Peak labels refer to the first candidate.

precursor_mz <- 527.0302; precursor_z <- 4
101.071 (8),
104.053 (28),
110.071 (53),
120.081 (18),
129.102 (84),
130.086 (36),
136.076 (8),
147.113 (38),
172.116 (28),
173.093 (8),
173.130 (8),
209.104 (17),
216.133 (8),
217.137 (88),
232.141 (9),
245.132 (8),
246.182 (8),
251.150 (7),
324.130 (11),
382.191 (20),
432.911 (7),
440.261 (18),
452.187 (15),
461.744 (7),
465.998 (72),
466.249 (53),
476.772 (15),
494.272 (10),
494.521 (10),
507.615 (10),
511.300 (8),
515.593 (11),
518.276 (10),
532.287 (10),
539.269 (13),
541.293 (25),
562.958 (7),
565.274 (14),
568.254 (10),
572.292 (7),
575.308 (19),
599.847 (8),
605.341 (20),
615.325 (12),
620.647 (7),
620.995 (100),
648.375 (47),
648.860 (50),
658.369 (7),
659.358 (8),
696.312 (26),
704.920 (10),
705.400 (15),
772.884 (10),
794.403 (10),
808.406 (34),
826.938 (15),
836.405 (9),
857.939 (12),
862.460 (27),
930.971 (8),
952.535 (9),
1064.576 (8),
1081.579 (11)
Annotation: y1 +K (147.113); y2 +V (246.182); y8 (952.535); y8++ (476.772); y9 +E (1081.579); y9++ (541.293); y10++ +K (605.341); y11++ +S (648.860); y11+++ (432.911); y12++ +L (705.400); y14++ +DQ (826.938); y15++ +A (862.460); y15+++ (575.308); y16+++ +H (620.995); y16++++ (465.998); y17++++ +I (494.272); b2 +MI (245.132); b3 +H (382.191); b5 +AD (568.254); b6 +Q (696.312); b16+++ (620.647); y1-H2O (129.102); y1-NH3 (130.086); y9-H2O++ (532.287); a2 (217.137); int HA (209.104); int SK (216.133); int IH (251.150); int HAD (324.130); int HADQ (452.187); immonium Q (101.071); immonium M (104.053); immonium H (110.071); immonium F (120.081); y16++++ 13C (466.249); y17++++ 13C (494.521)
Top hit: MIHADQLSKEFGRFQAVK, 0.99
Modifications: none | Calculated mass: 2104.0888 Da | Explained intensity: 73% | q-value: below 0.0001 | Taxon: Akkermansia muciniphila | Order not shown by the fragments: F11-A16

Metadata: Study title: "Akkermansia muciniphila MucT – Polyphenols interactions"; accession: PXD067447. organism=Akkermansia muciniphila ATCC BAA-835. Conditions of this sample: strain: MucT (ATCC BAA-835); material: cells; medium: basal medium; treatment: vehicle control; time: 21 h. The proteins had been digested by trypsin. The fragmentation method was HCD, and the measurements were made on Orbitrap Exploris 480.